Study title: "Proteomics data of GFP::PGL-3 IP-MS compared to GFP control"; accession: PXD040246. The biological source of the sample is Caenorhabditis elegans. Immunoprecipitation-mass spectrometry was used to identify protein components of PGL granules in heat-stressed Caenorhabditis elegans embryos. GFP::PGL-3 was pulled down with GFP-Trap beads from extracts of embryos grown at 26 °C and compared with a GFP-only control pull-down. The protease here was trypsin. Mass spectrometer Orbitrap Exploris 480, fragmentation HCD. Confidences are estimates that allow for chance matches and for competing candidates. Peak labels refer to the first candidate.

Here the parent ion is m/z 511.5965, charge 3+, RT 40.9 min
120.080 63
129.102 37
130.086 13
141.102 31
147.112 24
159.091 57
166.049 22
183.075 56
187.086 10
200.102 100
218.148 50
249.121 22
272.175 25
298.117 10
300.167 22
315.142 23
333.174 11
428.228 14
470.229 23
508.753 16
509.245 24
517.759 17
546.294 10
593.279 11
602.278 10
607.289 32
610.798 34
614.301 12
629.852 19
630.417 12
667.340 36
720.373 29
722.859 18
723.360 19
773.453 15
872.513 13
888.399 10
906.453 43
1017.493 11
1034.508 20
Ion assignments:
200.102 → b2
159.091 → immonium W
183.075 → b2-NH3
218.148 → y2
906.453 → y7
129.102 → y1-H2O
667.340 → y10 2+
610.798 → y9 2+
607.289 → y5
720.373 → y6
272.175 → int. LW-CO
509.245 → y8-NH3 2+
147.112 → y1
470.229 → y4
315.142 → int. WQ
300.167 → int. LW
1034.508 → y8
723.360 → y11-NH3 2+ 13C
722.859 → y11-NH3 2+
517.759 → y8 2+
508.753 → y8-H2O 2+
428.228 → int. QLW
130.086 → y1-NH3
614.301 → int. LWQW
1017.493 → y8-NH3
333.174 → y3
602.278 → y9-NH3 2+
Assignment: AQLWQWLHHDAK
Posterior probability: 99%
PTMs: none
Calculated mass: 1531.7684 Da
Error: -0.5 ppm
Cleavages seen: 10 of 11
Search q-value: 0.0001
Protein match: Bifunctional glyoxylate cycle protein (icl-1, Q10663)
Residues: 890-901
Organism: Caenorhabditis elegans
Order not shown by the fragments: A1-Q2